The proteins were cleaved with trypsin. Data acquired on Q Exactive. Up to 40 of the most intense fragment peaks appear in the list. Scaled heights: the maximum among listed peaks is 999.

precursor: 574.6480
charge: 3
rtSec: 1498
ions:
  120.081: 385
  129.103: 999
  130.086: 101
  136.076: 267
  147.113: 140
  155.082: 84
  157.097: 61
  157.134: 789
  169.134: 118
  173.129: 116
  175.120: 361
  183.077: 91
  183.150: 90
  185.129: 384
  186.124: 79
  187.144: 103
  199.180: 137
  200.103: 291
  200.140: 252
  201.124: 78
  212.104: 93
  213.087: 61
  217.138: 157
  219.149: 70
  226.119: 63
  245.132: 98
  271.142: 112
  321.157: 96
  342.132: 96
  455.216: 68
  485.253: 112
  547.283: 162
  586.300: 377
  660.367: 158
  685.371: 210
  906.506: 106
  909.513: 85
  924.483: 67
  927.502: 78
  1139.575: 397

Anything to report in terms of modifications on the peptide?
No, nothing to report.

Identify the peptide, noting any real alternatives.
ALAQAKPDELVTFYR, 99%

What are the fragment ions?
Imm-F = 120.081, Imm-Y = 136.076, a2 = 157.134, int VT-CO = 173.129, y1 = 175.120, b2 = 185.129, int AQ = 200.103, int AK = 200.140, int VT = 201.124, int PD = 213.087, int AQA = 271.142, y2-NH3 = 321.157, int PDE = 342.132, int PDEL = 455.216, y3 = 485.253, y4 = 586.300, y5 = 685.371, b9 = 924.483, y7 = 927.502, y9 = 1139.575